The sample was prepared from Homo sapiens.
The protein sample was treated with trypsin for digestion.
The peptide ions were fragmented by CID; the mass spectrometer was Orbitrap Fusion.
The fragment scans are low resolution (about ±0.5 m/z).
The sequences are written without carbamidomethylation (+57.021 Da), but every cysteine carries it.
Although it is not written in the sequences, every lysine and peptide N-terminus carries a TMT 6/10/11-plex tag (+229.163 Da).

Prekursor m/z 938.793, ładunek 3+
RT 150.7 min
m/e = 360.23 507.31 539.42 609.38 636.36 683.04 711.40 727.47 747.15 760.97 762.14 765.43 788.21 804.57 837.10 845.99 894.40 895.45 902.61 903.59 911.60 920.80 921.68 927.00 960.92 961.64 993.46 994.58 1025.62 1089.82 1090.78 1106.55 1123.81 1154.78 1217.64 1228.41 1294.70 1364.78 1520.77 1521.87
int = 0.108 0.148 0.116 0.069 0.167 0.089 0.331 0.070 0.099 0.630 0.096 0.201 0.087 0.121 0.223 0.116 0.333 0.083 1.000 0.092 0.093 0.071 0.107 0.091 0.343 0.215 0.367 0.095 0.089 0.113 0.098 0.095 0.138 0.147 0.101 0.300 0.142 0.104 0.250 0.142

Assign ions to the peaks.
y_3 360.23; y_4 507.31; y_5 636.36; y_6 765.43; y_7 894.40; y_8 993.46; y_9 1106.55; y_11 1294.70; b_8 1217.64; b_8^2 609.38; b_9 1364.78; b_9^2 683.04; b_10^2 711.40; b_11 1520.77; b_11^2 760.97; b_12^2 804.57; b_14^2 911.60; b_15^2 960.92; b_16^2 1025.62; b_18^2 1154.78; b_19^2 1228.41; b_13-H2O^2 845.99; b_14-H2O^2 902.61; y_7 isotope 895.45; y_8 isotope 994.58; b_11 isotope 1521.87

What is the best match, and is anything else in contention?
* LLEEMDQEFGVSTLVEEEFGQR (99%)

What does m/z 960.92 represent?
The peak at m/z 960.92 comes from b_15^2, that is, the first 15 residues (LLEEMDQEFGVSTLV), charge 2+.

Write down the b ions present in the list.
b8, b9, b10, b11, b12, b14, b15, b16, b18 and b19.